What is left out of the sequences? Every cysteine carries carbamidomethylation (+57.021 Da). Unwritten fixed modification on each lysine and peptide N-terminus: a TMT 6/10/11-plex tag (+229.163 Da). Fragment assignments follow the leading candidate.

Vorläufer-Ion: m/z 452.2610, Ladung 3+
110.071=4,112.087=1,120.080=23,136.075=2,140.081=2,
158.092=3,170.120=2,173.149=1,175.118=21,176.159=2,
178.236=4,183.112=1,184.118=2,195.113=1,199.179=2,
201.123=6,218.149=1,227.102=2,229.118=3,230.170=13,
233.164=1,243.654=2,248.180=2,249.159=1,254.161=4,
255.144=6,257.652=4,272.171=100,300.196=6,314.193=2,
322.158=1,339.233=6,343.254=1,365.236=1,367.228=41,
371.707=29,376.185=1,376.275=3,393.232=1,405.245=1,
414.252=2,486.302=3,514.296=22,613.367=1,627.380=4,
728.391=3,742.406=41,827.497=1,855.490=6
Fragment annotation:
* 175.12 = y1
* 272.17 = y2
* 613.37 = y5
* 728.39 = y6
* 367.23 = b1
* 184.12 = b1^2
* 514.30 = b2
* 257.65 = b2^2
* 627.38 = b3
* 314.19 = b3^2
* 742.41 = b4
* 371.71 = b4^2
* 855.49 = b5
* 158.09 = y1-NH3
* 254.16 = y2-H2O
* 255.14 = y2-NH3
* 339.23 = a1
* 486.30 = a2
* 827.50 = a5
* 201.12 = internal LD-CO
* 229.12 = internal LD
* 376.19 = internal FLD
* 110.07 = immonium H
* 112.09 = immonium R-NH3
* 120.08 = immonium F
* 230.17 = intact tag
Candidates, best first: {"HFLDIIDPR": "confident, 99%"}
Elemental formula: C60[13C]4H100N15[15N]O16
Calculated monoisotopic mass: 1353.7608 Da
Error: +0.3 ppm
Explained intensity: 89%
Cleavages seen: 7 of 8
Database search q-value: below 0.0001
Protein: Sidoreflexin (SFXN5, A0ABI7XKP7)
Protein positions: 43-51
Taxon: Felis catus
Measured neutral mass: 1353.761 Da
Residues the ladder does not order: I6-D7

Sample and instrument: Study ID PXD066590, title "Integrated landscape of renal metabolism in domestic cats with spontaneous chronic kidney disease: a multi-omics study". In terms of species, the sample is from Felis catus. The sample: material: kidney cortex. The enzyme used for digestion was trypsin. Measured on Orbitrap Fusion Lumos.